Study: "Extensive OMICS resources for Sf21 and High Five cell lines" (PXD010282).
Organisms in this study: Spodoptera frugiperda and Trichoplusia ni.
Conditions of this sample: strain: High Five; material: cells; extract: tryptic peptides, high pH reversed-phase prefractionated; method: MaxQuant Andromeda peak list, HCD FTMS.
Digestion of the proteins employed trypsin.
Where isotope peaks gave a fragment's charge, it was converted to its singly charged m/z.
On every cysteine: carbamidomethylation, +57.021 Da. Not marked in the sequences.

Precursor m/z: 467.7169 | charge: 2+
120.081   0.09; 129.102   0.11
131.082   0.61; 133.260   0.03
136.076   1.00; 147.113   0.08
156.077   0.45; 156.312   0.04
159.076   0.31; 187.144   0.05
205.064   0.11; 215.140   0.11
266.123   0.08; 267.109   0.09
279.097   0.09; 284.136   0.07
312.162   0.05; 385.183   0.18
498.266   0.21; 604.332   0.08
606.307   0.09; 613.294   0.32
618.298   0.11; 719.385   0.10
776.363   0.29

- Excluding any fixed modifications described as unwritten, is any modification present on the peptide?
  No modification to report.

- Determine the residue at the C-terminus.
  It is histidine (H).

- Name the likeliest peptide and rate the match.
  SAYDLTQH
Reliability: 99%

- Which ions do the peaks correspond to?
  156.077 y1
284.136 y2
385.183 y3
498.266 y4
613.294 y5
776.363 y6
159.076 b2
266.123 y2-H2O
267.109 y2-NH3
131.082 a2
187.144 LT-CO internal
215.140 LT internal
279.097 YD internal
136.076 immonium Y

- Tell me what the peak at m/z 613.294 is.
  For m/z 613.294, the assignment is y5: the last 5 residues (DLTQH), charge 1+.

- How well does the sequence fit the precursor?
  The m/z calculates to 467.7169, so the error is 0.0 ppm.